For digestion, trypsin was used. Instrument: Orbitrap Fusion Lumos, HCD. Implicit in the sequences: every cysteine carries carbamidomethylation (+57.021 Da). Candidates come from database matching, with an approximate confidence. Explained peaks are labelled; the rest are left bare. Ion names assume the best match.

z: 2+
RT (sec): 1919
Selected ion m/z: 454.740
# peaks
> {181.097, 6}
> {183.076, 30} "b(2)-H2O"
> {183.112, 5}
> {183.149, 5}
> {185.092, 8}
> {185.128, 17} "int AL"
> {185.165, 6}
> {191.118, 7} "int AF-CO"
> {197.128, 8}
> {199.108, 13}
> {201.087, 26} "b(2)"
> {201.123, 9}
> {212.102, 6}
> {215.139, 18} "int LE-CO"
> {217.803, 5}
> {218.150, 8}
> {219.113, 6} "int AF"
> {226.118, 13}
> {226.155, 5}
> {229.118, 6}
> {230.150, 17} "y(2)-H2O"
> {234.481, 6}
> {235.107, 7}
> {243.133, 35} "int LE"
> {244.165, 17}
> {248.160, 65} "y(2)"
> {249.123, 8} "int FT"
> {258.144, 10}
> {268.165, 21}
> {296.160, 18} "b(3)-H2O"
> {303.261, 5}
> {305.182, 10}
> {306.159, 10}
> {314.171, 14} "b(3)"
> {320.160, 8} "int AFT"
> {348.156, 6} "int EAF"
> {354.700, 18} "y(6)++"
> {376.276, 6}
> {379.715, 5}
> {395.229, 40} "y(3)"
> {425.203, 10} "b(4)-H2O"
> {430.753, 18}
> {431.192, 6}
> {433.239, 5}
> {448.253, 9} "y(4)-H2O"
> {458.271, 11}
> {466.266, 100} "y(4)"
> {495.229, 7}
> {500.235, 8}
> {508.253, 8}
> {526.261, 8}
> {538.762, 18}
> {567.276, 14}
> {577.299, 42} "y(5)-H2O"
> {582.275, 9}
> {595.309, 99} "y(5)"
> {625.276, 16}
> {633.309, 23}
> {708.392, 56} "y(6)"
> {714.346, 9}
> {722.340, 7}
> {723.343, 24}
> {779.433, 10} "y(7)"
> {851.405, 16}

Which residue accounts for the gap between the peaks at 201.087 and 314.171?
The gap is 113.084, which matches leucine or isoleucine (L/I), residue mass 113.084.

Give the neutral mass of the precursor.
The expression (m/z − 1.00728) × 2 evaluates to 907.465 Da.

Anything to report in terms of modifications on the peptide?
No modifications to list.

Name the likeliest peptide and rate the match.
1. EALEAFTK, probability 99%

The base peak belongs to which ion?
That's y(4) at m/z 466.266, in other words the last 4 residues (AFTK), charge 1+.

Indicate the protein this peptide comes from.
Ysc84 actin-binding domain-containing protein (CTHT_0020290, G0S3A4, Chaetomium thermophilum), residues 264 to 271.